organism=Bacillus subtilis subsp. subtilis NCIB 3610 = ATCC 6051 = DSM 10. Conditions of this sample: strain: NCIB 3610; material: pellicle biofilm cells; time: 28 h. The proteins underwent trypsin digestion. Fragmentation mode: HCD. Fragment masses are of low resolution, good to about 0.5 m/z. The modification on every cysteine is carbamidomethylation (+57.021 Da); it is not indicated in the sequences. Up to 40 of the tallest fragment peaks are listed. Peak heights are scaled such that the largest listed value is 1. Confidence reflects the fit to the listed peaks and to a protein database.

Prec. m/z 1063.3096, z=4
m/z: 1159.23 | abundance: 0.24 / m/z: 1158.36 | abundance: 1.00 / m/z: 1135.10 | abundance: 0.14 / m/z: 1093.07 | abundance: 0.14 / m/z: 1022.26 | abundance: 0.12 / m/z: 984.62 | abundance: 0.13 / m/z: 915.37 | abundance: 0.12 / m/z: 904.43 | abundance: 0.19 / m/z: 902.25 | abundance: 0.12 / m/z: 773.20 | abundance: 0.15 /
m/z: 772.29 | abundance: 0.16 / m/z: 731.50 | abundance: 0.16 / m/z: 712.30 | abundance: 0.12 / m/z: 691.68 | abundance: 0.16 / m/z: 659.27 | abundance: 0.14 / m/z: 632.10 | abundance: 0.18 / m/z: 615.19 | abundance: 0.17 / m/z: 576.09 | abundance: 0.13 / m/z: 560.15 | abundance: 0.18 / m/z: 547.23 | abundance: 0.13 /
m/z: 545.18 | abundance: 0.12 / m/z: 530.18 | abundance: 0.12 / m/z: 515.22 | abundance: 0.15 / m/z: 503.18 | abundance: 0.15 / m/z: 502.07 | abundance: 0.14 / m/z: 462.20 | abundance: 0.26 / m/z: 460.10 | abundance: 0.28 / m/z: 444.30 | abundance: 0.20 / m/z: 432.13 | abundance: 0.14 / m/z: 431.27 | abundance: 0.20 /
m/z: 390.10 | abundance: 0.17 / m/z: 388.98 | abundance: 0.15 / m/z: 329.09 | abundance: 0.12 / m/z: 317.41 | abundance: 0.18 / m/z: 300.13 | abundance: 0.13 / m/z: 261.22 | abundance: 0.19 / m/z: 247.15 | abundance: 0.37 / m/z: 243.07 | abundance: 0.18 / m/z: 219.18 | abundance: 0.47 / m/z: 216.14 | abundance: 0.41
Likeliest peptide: FVSQIGFPVIVRPAYTLGGTGGGICSNETELKEIVENGLK, probability 90%
Modifications: only the fixed ones
Molecular formula: C190H305N49O59S
Precursor mass error: -0.0 ppm
Share of listed intensity explained: 48%
Bond coverage: 7 of 39
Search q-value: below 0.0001
Protein match: Carbamoyl phosphate synthase pyrimidine-specific large chain (pyrAB, P25994)
Protein positions: 158-197
Taxon: Bacillus subtilis
Peak labels: 1158.36 y33^3, 219.18 a2, 216.14 y4^2, 247.15 b2, 462.20 b4, 431.27 y4, 444.30 b4-H2O, 243.07 y2-NH3, 560.15 y5, 615.19 b6-NH3, 772.29 y7, 659.27 y6, 300.13 y3-NH3